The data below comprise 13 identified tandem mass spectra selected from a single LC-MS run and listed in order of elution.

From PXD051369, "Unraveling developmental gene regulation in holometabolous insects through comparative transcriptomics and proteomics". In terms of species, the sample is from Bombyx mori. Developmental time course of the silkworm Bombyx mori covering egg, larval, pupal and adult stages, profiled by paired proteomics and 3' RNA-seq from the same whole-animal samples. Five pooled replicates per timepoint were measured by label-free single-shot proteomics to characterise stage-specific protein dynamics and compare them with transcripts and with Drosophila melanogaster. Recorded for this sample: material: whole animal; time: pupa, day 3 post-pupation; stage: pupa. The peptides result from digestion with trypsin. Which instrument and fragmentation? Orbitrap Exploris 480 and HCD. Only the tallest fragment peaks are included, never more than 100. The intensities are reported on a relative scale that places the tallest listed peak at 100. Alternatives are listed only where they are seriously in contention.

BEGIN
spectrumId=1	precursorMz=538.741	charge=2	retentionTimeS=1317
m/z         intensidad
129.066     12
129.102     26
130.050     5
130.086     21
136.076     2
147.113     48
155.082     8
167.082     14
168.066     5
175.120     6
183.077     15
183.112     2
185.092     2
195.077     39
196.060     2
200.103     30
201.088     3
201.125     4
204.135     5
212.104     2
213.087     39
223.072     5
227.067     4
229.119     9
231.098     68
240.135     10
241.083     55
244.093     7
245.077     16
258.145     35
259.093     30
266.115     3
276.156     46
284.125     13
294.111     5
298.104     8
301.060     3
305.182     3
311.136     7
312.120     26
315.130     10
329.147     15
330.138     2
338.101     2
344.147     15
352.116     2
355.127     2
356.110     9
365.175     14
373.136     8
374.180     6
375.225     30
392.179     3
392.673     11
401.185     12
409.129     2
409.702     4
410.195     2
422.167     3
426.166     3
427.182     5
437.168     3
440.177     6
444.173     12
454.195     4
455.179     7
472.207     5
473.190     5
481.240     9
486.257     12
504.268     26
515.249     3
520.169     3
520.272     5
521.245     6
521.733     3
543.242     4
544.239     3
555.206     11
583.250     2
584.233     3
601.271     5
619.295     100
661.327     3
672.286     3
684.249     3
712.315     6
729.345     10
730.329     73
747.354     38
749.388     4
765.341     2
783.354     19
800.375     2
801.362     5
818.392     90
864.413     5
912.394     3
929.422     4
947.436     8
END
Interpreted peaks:
y1: 147.113
y2: 276.156
y3: 375.225
y4: 504.268
y5: 619.295
y6: 747.354
y6^2: 374.180
y7: 818.392
y7^2: 409.702
y8: 947.436
b2: 259.093
y1-H2O: 129.102
y1-NH3: 130.086
y2-H2O: 258.145
y4-H2O: 486.257
y6-H2O: 729.345
y6-NH3: 730.329
y6-H2O^2: 365.175
y7-H2O: 800.375
y7-NH3: 801.362
y7-NH3^2: 401.185
y8-H2O: 929.422
b2-H2O: 241.083
b3-H2O: 312.120
b4-H2O: 440.177
b5-H2O: 555.206
b6-H2O: 684.249
a2: 231.098
int. EA-H2O: 183.077
int. AQ: 200.103
int. EA: 201.088
int. EV-CO: 201.125
int. DE-H2O: 227.067
int. EV: 229.119
int. QD: 244.093
int. DE: 245.077
int. EAQ-H2O: 311.136
int. AQD: 315.130
int. EAQ: 329.147
int. DEV: 344.147
int. QDE-H2O: 355.127
int. QDE: 373.136
int. EAQD: 444.173
int. QDEV: 472.207
int. DEVE: 473.190
Best candidate: EEAQDEVEK [very strong]

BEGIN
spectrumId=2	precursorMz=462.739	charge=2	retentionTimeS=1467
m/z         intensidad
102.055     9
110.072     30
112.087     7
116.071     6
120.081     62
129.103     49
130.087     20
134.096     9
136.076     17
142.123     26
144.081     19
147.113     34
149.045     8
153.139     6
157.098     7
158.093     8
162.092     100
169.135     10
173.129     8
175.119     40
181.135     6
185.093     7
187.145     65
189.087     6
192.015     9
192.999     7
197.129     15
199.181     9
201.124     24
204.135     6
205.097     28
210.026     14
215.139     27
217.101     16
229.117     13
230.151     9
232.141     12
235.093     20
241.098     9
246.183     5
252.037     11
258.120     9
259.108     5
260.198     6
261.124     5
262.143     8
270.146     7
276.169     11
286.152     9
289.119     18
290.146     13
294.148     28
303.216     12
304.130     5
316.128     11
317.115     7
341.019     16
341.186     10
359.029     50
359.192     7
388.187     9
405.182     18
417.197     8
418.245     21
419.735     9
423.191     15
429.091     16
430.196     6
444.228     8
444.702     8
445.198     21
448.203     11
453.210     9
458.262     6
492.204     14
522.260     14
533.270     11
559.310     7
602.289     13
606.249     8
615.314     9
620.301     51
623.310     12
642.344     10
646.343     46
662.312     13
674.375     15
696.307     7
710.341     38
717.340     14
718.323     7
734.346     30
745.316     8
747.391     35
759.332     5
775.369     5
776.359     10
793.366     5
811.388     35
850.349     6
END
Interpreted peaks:
y1: 147.113
y2: 294.148
y3: 423.191
y4: 522.260
y5: 623.310
y6: 710.341
y7: 811.388
b2: 215.139
y1-H2O: 129.103
y1-NH3: 130.087
y2-CH4SO: 230.151
y3-CH4SO: 359.192
y3-H2O: 405.182
y4-CH4SO: 458.262
y5-CH4SO: 559.310
y6-CH4SO: 646.343
y7-CH4SO: 747.391
b2-H2O: 197.129
a2: 187.145
int. STVE: 417.197
imm(E): 102.055
Best candidate: ITSTVEM[+15.9949]K [very strong]

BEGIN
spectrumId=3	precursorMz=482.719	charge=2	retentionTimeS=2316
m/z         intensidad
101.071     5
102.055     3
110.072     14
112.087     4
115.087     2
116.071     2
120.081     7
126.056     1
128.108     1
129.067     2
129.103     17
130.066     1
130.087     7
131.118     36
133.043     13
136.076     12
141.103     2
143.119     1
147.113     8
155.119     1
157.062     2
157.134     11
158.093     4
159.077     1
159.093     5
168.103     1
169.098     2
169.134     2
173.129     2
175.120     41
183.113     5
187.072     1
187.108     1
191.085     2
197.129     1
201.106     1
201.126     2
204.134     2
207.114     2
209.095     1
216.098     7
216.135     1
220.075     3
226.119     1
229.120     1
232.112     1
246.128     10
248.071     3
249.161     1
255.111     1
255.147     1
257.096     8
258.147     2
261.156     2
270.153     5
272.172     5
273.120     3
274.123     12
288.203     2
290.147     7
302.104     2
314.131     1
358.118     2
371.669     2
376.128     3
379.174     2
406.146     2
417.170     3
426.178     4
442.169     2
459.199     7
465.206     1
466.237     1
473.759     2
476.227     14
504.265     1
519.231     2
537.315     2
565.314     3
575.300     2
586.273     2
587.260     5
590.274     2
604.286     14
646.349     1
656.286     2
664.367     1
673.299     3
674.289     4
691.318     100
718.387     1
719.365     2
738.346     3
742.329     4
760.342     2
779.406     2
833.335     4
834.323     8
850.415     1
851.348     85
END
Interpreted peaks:
y1: 175.120
y2: 290.147
y3: 476.227
y4: 604.286
y5: 691.318
y6: 851.348
y6^2: 426.178
b2: 274.123
y1-NH3: 158.093
y2-NH3: 273.120
y3-NH3: 459.199
y4-H2O: 586.273
y4-NH3: 587.260
y5-NH3: 674.289
y6-H2O: 833.335
y6-NH3: 834.323
y6-H2O^2: 417.170
a2: 246.128
int. SQ: 216.098
int. C[+57.0215]S-CO: 220.075
int. C[+57.0215]S: 248.071
int. C[+57.0215]SQ-H2O: 358.118
int. C[+57.0215]SQ: 376.128
imm(Q): 101.071
imm(R-NH3): 112.087
imm(C(cam)): 133.043
imm(W): 159.093
Best candidate: IC[+57.0215]SQWDR [very strong]

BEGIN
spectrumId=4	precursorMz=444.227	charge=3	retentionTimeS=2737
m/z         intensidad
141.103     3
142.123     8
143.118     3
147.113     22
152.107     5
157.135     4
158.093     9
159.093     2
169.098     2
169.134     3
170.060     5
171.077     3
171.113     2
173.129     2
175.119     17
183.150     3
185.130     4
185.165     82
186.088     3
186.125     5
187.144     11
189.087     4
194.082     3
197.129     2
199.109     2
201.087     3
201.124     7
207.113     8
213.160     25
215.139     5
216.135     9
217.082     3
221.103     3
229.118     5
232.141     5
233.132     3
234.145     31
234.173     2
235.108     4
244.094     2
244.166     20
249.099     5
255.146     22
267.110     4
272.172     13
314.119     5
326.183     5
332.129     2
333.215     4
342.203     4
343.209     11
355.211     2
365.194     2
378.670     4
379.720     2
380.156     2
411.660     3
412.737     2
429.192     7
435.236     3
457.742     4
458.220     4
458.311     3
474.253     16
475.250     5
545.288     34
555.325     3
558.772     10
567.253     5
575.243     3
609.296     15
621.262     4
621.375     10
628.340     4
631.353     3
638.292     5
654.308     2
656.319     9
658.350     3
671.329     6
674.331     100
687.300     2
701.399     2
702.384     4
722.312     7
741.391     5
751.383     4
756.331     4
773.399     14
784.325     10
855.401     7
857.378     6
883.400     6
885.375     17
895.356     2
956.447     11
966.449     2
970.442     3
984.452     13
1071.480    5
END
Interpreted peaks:
y1: 147.113
y2: 234.145
y3: 333.215
y7^2: 457.742
y9^2: 558.772
y10^2: 609.296
b2: 215.139
y2-H2O: 216.135
b2-H2O: 197.129
a2: 187.144
Best candidate: LTSDRDFYVSK [strong]

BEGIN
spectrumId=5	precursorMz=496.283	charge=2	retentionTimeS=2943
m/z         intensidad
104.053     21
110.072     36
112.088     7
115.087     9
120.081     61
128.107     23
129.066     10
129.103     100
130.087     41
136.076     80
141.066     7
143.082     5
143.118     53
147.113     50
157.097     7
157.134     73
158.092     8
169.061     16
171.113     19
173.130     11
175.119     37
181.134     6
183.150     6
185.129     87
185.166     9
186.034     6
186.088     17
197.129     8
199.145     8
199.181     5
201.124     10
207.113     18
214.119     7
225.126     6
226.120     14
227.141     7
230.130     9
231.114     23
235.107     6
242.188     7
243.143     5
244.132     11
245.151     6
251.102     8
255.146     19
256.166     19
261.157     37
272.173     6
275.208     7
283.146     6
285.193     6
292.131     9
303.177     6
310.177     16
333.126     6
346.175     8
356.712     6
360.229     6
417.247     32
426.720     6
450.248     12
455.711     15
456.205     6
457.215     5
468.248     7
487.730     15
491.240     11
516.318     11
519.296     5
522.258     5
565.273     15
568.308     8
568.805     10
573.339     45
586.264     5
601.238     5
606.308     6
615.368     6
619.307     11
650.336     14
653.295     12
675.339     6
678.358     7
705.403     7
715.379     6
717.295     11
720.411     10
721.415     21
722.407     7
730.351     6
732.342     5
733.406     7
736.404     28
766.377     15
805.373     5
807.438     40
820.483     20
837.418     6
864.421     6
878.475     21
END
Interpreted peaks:
y1: 147.113
y2: 261.157
y3: 360.229
y4: 417.247
y5: 516.318
y6: 573.339
y7: 736.404
y8: 807.438
y9: 878.475
b2: 185.129
b3: 256.166
y1-H2O: 129.103
y1-NH3: 130.087
y2-NH3: 244.132
a2: 157.134
int. GVG: 214.119
int. AYG: 292.131
imm(Y): 136.076
Best candidate: LAAYGVGVNK [very strong]

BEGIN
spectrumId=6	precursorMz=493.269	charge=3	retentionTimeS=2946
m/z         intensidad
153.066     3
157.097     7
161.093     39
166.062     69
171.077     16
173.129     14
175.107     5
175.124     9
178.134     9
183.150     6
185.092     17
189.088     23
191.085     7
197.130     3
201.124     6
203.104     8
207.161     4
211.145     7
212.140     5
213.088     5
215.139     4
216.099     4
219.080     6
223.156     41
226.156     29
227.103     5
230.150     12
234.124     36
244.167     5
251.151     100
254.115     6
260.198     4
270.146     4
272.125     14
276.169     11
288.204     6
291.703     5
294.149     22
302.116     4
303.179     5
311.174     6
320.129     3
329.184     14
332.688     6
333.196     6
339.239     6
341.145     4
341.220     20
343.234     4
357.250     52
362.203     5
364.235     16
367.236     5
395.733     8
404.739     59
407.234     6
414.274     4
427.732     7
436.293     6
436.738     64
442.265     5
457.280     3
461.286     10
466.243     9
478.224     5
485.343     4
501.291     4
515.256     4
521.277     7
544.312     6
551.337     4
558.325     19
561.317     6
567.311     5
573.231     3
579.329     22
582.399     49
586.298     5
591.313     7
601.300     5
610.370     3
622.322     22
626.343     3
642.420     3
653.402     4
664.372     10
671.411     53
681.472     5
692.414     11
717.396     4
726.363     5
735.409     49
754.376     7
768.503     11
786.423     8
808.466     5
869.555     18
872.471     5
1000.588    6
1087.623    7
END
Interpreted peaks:
y2: 260.198
y3: 357.250
y4: 485.343
y5: 582.399
y5^2: 291.703
y6: 681.472
y7: 768.503
y8: 869.555
y9: 1000.588
y10: 1087.623
y10^2: 544.312
b2: 189.088
y3-H2O: 339.239
b2-H2O: 171.077
b3-H2O: 272.125
b12-NH3^2: 601.300
a2: 161.093
int. TSM-H2O: 302.116
int. TSM: 320.129
int. PKPL: 436.293
Best candidate: TSTTSMTSVPKPLK [very strong]
Probably co-isolated: SPVKPTMAPPEPPK/3 at m/z 492.60, with b2 185.092, y2 244.167, y3 341.220, y5 567.311, y6 664.372, y7 735.409

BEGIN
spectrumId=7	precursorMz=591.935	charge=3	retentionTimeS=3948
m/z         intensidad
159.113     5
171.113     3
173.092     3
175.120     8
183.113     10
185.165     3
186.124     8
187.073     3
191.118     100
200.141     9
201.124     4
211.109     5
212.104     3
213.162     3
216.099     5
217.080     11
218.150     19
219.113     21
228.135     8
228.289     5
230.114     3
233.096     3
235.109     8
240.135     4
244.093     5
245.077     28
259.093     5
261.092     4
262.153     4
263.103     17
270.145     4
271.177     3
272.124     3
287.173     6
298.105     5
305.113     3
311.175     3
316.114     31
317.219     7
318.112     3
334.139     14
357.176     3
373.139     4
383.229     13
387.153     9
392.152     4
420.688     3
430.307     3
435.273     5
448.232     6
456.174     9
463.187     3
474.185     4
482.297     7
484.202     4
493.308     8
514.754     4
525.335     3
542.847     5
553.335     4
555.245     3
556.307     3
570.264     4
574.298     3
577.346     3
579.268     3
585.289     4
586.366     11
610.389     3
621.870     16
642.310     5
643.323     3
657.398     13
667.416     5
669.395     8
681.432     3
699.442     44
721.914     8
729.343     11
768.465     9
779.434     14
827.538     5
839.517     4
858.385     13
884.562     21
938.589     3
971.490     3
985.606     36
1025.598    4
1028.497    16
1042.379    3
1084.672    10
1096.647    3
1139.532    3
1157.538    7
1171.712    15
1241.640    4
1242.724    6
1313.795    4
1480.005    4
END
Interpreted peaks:
y1: 175.120
y2: 262.153
y3: 448.232
y4: 585.289
y5: 642.310
y6: 729.343
y7: 858.385
y9: 1028.497
y9^2: 514.754
y10: 1157.538
y10^2: 579.268
b2: 228.135
b3: 357.176
y7-H2O^2: 420.688
y10-H2O: 1139.532
y10-H2O^2: 570.264
b2-NH3: 211.109
a2: 200.141
Best candidate: LNEEMEGLESGHWSR [strong]
Probably co-isolated: AFDEAASVTGKPTALVAK/3 at m/z 592.66, with y2 218.150, b2 219.113, y3 317.219, b3 334.139, y7 699.442, y8 827.538, y9 884.562, y10 985.606, y11 1084.672, y12 1171.712

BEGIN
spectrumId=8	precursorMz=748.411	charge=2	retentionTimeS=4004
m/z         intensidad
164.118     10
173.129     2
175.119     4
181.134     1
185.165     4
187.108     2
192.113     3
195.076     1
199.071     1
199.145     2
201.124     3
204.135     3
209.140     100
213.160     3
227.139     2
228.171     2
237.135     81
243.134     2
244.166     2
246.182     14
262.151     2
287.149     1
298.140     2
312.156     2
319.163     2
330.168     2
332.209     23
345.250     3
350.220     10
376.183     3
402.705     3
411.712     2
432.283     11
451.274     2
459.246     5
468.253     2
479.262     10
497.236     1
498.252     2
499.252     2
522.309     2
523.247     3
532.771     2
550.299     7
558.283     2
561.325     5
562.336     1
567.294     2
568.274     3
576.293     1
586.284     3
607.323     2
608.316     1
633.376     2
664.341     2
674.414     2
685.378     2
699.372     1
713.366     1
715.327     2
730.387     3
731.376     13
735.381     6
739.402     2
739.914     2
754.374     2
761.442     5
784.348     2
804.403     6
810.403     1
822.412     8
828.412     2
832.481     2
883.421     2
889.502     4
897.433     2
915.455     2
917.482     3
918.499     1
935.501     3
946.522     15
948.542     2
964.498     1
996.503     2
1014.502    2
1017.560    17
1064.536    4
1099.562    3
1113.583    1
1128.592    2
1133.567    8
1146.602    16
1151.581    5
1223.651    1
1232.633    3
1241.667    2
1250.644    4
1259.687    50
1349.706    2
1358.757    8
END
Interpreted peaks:
y2: 246.182
y3: 345.250
y4: 432.283
y5: 561.325
y6: 674.414
y7: 761.442
y8: 832.481
y9: 889.502
y10: 946.522
y11: 1017.560
y12: 1146.602
y13: 1259.687
y14: 1358.757
b2: 237.135
b3: 350.220
b4: 479.262
b5: 550.299
b6: 607.323
b7: 664.341
b8: 735.381
b9: 822.412
b9^2: 411.712
b10: 935.501
b10^2: 468.253
b11: 1064.536
b11^2: 532.771
b12: 1151.581
b12^2: 576.293
b13: 1250.644
b14: 1349.706
y2-H2O: 228.171
y12-H2O: 1128.592
y13-H2O: 1241.667
b3-H2O: 332.209
b9-H2O: 804.403
b9-H2O^2: 402.705
b10-H2O: 917.482
b10-H2O^2: 459.246
b12-H2O: 1133.567
b13-H2O: 1232.633
a2: 209.140
p-H2O^2: 739.402
int. SL-CO: 173.129
int. VL-CO: 185.165
int. SV: 187.108
int. VV: 199.145
int. SL: 201.124
int. VL: 213.160
int. LE: 243.134
int. SLE-H2O: 312.156
int. SLE: 330.168
Best candidate: HVLEAGGASLESVVK [very strong]

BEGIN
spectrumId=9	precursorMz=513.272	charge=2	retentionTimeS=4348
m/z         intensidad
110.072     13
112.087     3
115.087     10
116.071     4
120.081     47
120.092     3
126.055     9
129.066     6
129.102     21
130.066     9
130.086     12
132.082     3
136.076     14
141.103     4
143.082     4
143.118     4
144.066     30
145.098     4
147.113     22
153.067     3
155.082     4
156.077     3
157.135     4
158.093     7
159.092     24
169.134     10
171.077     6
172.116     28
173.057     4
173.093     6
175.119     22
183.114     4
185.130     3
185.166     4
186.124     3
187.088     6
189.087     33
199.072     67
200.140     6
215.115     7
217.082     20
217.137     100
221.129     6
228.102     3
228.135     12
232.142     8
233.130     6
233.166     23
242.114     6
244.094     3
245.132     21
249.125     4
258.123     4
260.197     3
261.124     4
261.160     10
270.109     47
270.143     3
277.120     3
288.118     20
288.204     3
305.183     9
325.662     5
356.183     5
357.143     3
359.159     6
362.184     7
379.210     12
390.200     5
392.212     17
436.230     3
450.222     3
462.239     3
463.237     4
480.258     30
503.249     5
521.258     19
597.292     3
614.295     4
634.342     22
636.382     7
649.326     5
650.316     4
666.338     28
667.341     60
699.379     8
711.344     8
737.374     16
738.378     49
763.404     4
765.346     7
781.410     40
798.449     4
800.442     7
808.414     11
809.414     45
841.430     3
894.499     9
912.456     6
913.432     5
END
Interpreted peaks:
y1: 147.113
y3: 305.183
y4: 392.212
y5: 521.258
y6: 634.342
y7: 781.410
y8: 894.499
b2: 245.132
y1-H2O: 129.102
y1-NH3: 130.086
y2-H2O: 200.140
y5-H2O: 503.249
y7-H2O: 763.404
a2: 217.137
int. FIE: 390.200
imm(F): 120.081
Best candidate: MLFIESSAK [very strong]
Probably co-isolated: DTAAWTFGR/2 at m/z 512.75, with y1 175.119, b2 217.082, y2 232.142, b3 288.118, b4 359.159, y3 379.210, y4 480.258, y5 666.338, y6 737.374, y7 808.414

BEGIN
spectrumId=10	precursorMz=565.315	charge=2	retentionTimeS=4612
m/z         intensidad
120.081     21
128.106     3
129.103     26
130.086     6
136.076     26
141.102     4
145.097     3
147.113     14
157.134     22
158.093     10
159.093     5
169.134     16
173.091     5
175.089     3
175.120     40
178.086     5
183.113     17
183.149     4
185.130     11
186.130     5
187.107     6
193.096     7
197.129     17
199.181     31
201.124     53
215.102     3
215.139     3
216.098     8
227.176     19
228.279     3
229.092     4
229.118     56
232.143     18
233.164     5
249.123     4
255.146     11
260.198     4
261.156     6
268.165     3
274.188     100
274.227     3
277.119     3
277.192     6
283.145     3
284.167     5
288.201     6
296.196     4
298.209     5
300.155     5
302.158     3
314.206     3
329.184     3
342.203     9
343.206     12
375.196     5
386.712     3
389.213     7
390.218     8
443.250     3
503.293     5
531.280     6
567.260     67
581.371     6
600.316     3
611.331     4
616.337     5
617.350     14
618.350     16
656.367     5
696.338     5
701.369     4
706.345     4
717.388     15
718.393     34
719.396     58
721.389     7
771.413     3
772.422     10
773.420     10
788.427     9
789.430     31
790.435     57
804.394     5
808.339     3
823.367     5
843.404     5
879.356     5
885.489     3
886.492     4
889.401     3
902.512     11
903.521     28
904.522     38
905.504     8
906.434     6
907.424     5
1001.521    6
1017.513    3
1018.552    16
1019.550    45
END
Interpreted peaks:
y1: 175.120
y2: 274.188
y3: 389.213
y5: 616.337
y6: 717.388
y7: 788.427
b2: 229.118
b3: 342.203
y1-NH3: 158.093
a2: 201.124
a3: 314.206
int. DLA: 300.155
int. TNI: 329.184
Best candidate: LDLATNIDVR [very strong]

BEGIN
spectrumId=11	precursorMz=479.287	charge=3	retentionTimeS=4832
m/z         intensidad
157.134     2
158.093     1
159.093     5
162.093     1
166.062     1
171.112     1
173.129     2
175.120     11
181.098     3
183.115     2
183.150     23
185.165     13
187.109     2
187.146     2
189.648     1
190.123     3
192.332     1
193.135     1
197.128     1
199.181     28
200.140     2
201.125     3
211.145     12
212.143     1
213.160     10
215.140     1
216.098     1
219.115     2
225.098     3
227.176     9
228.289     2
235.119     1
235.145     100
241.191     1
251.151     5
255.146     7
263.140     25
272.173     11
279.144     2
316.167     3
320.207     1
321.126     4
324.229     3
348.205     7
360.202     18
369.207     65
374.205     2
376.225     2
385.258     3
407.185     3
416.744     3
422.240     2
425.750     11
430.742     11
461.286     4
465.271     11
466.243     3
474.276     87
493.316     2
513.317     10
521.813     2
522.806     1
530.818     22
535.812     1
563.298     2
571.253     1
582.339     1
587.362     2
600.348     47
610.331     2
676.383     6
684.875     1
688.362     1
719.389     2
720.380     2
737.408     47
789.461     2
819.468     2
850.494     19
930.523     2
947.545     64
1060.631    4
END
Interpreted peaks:
y1: 175.120
y2: 272.173
y3: 385.258
y3^2: 193.135
y4: 513.317
y5: 600.348
y6: 737.408
y6^2: 369.207
y7: 850.494
y7^2: 425.750
y8: 947.545
y8^2: 474.276
y9: 1060.631
y9^2: 530.818
y10^2: 587.362
b2: 263.140
b3: 376.225
y1-NH3: 158.093
y2-NH3: 255.146
y5-H2O: 582.339
y6-NH3: 720.380
y6-H2O^2: 360.202
y7-H2O^2: 416.744
y8-NH3: 930.523
y8-H2O^2: 465.271
y9-H2O^2: 521.813
a2: 235.145
int. LP-CO: 183.150
int. VI-CO: 185.165
int. IL-CO: 199.181
int. LP: 211.145
int. VI: 213.160
int. SQ: 216.098
int. HS: 225.098
int. IL: 227.176
int. LH: 251.151
int. ILP: 324.229
int. PLH: 348.205
int. LPLH: 461.286
int. LHSQ: 466.243
int. PLHSQ: 563.298
int. PLHSQI: 676.383
Best candidate: YVILPLHSQIPR [very strong]

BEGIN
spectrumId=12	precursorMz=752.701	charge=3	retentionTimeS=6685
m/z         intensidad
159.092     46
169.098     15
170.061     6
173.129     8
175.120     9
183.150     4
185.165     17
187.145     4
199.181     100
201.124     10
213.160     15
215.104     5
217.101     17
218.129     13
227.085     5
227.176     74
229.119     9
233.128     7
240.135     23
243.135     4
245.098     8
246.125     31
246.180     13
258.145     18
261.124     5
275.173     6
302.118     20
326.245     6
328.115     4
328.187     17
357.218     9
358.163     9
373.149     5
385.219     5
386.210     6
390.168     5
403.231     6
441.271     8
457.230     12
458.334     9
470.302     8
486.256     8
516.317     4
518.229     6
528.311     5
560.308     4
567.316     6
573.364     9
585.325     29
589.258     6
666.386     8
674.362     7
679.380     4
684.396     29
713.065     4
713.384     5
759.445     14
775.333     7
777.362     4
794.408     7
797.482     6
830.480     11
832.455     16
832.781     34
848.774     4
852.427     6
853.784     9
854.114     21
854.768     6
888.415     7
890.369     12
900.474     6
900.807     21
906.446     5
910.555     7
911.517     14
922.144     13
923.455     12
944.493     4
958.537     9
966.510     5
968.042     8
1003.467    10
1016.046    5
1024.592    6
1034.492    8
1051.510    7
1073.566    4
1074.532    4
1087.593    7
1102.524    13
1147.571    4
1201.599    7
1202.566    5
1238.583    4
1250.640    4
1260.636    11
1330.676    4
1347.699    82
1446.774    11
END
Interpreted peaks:
y2: 275.173
y3: 403.231
y4: 516.317
y5: 679.380
y6: 794.408
y7: 923.455
y8: 1051.510
y2-NH3: 258.145
y3-H2O: 385.219
y3-NH3: 386.210
y8-NH3: 1034.492
b8-H2O: 888.415
imm(W): 159.092
Best candidate: YGDNELLTLWQEDYLQQK [strong]
Probably co-isolated: ILVDIEKVPYEQAWDLVVK/3 at m/z 753.09, with b2 227.176, y2 246.180, b3 326.245, b4 441.271, y4 458.334, y5 573.364, y6 759.445, y7 830.480, y8 958.537, y10 1250.640, y11 1347.699, y12 1446.774

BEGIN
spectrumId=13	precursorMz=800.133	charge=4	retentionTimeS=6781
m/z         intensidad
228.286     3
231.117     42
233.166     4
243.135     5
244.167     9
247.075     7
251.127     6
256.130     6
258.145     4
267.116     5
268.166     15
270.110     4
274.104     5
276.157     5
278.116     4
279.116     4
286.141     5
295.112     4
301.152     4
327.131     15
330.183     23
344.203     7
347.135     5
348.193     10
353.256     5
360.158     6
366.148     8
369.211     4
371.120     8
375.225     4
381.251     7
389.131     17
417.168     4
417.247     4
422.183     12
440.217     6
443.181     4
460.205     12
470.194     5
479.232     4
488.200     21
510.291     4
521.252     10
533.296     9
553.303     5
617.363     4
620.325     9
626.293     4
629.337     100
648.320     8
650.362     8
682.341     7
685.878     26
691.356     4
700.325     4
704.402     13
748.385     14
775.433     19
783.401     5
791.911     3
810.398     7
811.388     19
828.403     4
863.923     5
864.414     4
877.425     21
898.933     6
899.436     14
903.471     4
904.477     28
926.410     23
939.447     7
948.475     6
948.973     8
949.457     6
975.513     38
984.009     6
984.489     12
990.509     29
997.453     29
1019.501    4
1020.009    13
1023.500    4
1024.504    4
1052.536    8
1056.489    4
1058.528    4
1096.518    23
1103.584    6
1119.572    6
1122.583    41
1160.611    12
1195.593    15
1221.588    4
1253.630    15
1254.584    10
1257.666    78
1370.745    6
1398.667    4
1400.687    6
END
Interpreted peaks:
y2: 276.157
y3: 375.225
y5: 533.296
y6: 648.320
y7: 811.388
y8: 926.410
y9: 997.453
y10: 1096.518
y11: 1195.593
y13^2: 691.356
b3: 274.104
b4: 389.131
b5: 488.200
y2-H2O: 258.145
y13-H2O^2: 682.341
y16-H2O^2: 877.425
b4-H2O: 371.120
b5-H2O: 470.194
a5: 460.205
int. VAD: 286.141
int. NSV: 301.152
int. PND: 327.131
int. PNDI: 440.217
int. PNDIL: 553.303
Best candidate: ADSDVPNDILEEQLYNSVVVADYDSAVEK [strong]
Probably co-isolated: MVLPGILEQVVSC[+57.0215]R/2 at m/z 800.94, with b2 231.117, b3 344.203, y3 422.183, y4 521.252, y5 620.325, y8 990.509, y9 1103.584, y10 1160.611, y11 1257.666, y12 1370.745